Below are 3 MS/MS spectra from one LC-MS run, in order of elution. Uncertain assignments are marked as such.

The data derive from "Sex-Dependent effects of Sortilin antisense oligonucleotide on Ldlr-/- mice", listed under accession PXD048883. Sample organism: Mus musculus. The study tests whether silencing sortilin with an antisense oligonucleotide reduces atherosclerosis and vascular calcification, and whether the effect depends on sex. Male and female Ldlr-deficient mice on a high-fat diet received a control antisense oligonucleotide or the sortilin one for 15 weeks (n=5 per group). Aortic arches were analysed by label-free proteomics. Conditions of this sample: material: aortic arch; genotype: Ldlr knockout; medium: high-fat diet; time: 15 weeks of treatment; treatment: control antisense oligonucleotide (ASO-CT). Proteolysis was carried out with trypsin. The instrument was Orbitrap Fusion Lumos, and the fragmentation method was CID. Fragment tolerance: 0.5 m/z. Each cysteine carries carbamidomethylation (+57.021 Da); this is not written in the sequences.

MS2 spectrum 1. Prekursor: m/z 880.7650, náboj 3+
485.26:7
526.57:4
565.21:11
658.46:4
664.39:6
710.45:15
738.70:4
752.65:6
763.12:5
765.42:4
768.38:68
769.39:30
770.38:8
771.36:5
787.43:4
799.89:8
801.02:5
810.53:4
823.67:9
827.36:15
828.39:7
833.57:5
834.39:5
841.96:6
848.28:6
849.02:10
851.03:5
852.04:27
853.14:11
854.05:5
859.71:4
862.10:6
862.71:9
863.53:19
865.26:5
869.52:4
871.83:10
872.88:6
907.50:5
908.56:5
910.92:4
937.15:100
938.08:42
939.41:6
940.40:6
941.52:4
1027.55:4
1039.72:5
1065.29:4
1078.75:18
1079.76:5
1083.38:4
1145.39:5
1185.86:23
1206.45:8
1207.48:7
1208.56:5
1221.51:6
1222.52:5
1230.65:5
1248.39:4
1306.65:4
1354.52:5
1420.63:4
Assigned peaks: {"y5": 565.21, "y6": 664.39, "y7": 827.36, "y8": 940.40, "y12": 1306.65, "y13++": 710.45, "y16++": 852.04, "y18++": 937.15, "y21++": 1078.75, "y24+++": 823.67, "b5": 485.26, "b8": 768.38, "b13": 1221.51, "b18++": 851.03, "b19++": 907.50, "b9-H2O": 863.53, "y17-NH3++ or y17-H2O++": 871.83, "b8 iso1": 769.39, "y7 iso1": 828.39, "y8 iso1": 941.52, "b13 iso1": 1222.52}
Best candidate: DGVGRP[+15.9949]GLP[+15.9949]GP[+15.9949]P[+15.9949]GP[+15.9949]P[+15.9949]GPVIYVSSEDK 60% or DGVGRP[+15.9949]GLP[+15.9949]GP[+15.9949]P[+15.9949]GPP[+15.9949]GP[+15.9949]VIYVSSEDK 5%
The doubt is over which residue is modified.

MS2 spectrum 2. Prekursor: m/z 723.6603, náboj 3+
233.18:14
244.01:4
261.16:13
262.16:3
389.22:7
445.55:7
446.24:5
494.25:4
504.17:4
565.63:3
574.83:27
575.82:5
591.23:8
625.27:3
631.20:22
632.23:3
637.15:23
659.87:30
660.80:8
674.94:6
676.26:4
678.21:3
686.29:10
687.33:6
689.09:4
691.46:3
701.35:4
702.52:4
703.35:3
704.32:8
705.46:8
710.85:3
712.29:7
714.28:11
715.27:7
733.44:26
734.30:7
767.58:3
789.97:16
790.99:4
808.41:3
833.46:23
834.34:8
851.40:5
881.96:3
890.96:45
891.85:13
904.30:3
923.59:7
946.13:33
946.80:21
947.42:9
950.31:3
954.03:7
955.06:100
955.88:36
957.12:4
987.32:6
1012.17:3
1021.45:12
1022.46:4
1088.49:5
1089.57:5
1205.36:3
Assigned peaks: {"y9++": 574.83, "y11++": 659.87, "y12++": 733.44, "y13++": 789.97, "y15++": 890.96, "y16++": 955.06, "y16+++": 637.15, "b2": 261.16, "b3": 389.22, "b4": 504.17, "b6": 704.32, "b7": 851.40, "b9": 1021.45, "b6-H2O": 686.29, "a2": 233.18, "y14++ or b7-H2O": 833.46, "y16-H2O++ or b16-NH3++": 946.13, "b9 iso1": 1022.46}
Best candidate: FIQDSIFGLCPHM[+15.9949]TEDN[+0.9840]K 60% or FIQDSIFGLCP[+15.9949]HMTEDN[+0.9840]K 25%
The doubt is over which residue is modified.
Organism: Mus musculus

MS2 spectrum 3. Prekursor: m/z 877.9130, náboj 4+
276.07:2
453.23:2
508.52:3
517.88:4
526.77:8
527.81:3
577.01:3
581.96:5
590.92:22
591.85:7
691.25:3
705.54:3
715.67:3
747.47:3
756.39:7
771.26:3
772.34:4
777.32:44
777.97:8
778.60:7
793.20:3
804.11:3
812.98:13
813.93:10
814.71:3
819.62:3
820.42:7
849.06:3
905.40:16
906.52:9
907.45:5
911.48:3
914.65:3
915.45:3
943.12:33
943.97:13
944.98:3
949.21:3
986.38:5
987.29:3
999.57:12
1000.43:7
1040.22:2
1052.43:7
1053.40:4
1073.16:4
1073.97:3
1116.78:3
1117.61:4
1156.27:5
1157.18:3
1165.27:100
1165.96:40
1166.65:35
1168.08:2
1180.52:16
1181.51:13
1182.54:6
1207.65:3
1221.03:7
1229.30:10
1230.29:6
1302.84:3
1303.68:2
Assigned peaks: {"y6": 771.26, "y15++": 849.06, "y16++": 914.65, "y17++": 943.12, "y18++": 999.57, "y19++": 1073.16, "y20++": 1116.78, "y21++": 1165.27, "y21+++": 777.32, "y22++": 1229.30, "y23++": 1302.84, "b5": 691.25, "b7": 905.40, "b7++": 453.23, "b8": 1052.43, "b8++": 526.77, "b9": 1180.52, "b9++": 590.92, "b13++": 812.98, "y2-H2O": 276.07, "b7 iso1": 906.52, "b8 iso1": 1053.40, "b9 iso1": 1181.51}
Best candidate: FR[+0.9840]CPETLFQPSFIGMESAGIHETTYNSIM[+15.9949]K 30%